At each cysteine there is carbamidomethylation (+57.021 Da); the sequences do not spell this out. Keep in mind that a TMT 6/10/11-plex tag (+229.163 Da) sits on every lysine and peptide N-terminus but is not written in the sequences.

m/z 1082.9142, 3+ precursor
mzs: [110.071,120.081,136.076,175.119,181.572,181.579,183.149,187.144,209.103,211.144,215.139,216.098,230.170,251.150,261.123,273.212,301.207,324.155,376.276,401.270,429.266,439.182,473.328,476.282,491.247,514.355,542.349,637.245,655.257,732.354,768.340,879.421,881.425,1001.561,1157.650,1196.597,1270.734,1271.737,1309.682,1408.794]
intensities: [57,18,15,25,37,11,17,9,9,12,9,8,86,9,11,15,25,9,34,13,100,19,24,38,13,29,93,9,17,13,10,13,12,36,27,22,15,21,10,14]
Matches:
  AQIPPEDSEIITNMAHLGVPIVTDSTLR	high, 90%
Formula: C139[13C]4H237N36[15N]O46S; Matched intensity: 76%; Protein: Syntaxin-binding protein 1 (Stxbp1, O08599); Position in protein: 430-457; Taxon: Mus musculus; Order taken from the database: P4-E9, I11-H16, G18-V19, P20-D24, S25-L27
Peak labels: 175.119 [y1]; 476.282 [y4]; 1001.561 [y9]; 1157.650 [y11]; 1270.734 [y12]; 301.207 [b1]; 429.266 [b2]; 542.349 [b3]; 1196.597 [b9]; 1309.682 [b10]; 273.212 [a1]; 401.270 [a2]; 514.355 [a3]; 183.149 [internal IP-CO]; 187.144 [internal IT-CO]; 209.103 [internal AH]; 211.144 [internal IP]; 215.139 [internal IT]; 216.098 [internal TN]; 251.150 [internal HL]; 324.155 [internal PPE]; 439.182 [internal PPED]; 655.257 [internal PPEDSE]; 110.071 [Imm-H]; 230.170 [whole tag]; 1271.737 [y12 iso1]

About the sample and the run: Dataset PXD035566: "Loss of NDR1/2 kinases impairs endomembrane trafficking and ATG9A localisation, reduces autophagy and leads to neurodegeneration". Biological source: Mus musculus. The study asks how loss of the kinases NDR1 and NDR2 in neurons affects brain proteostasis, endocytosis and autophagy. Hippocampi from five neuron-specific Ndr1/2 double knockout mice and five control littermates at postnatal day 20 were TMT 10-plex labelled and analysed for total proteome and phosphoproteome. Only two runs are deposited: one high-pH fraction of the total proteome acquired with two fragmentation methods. The sample: strain: C57BL/6J background; material: hippocampus; time: postnatal day 20; extract: total proteome (phospho-enrichment flow-through), high-pH reversed-phase fraction; tmt mix: 5 control and 5 Ndr1/2 double knockout hippocampi; fraction: high-pH fraction 4. Proteins were subjected to digestion with trypsin. The fragmentation method was HCD, and the measurements were made on Orbitrap Eclipse.